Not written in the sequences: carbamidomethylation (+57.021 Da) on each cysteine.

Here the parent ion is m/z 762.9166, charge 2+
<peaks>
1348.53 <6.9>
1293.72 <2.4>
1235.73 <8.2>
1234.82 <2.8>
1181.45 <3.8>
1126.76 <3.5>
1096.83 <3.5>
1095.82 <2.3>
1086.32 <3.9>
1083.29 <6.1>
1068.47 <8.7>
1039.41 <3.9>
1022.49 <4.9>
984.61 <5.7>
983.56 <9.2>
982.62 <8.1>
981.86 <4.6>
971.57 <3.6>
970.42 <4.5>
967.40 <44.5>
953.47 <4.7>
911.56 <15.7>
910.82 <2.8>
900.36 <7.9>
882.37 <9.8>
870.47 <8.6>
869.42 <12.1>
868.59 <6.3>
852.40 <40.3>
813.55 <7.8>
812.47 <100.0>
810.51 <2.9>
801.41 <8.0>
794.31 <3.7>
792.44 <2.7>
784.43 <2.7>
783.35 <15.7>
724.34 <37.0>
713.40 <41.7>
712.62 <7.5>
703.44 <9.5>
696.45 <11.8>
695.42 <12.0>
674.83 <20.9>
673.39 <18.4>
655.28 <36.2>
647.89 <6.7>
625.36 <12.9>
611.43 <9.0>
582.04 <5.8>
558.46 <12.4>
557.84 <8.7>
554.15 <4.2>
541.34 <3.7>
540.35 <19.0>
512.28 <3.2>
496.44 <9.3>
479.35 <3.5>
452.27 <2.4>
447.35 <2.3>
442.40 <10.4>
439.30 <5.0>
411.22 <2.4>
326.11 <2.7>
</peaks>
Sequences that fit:
#1 VLLIDAVQDPGNLGT, firm
Molecular formula: C67H113N17O23 | Precursor error: -0.6 ppm | Explained intensity: 37% | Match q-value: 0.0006 | From protein: 23S rRNA (guanosine(2553)-2'-O)-methyltransferase RlmP (rlmP, P94538) | Position in protein: 106-120 | Protein's organism: Bacillus subtilis | Termini: one end was not made by the enzyme
Marked peaks: 326.11 b3 | 411.22 a4 | 439.30 b4 | 554.15 b5 | 558.46 y6 | 625.36 b6 | 673.39 y7 | 724.34 b7 | 783.35 y8-H2O | 784.43 y8-H2O isotope | 801.41 y8 | 852.40 b8 | 882.37 y9-H2O | 900.36 y9 | 953.47 y10-H2O | 967.40 b9 | 1068.47 y11-H2O | 1086.32 y11 | 1181.45 y12-H2O | 1235.73 b12 | 1348.53 b13

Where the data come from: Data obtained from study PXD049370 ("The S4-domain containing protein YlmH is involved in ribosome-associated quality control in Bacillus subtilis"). Sampled organism(s): Bacillus subtilis subsp. subtilis str. 168. The sample: strain: 168; material: cells; medium: LB; extract: anti-FLAG affinity pull-down, in-gel tryptic digest. Protease for the digest: trypsin. Spectrometer: Q Exactive Plus. Expect fragment mass errors of up to 0.5 m/z.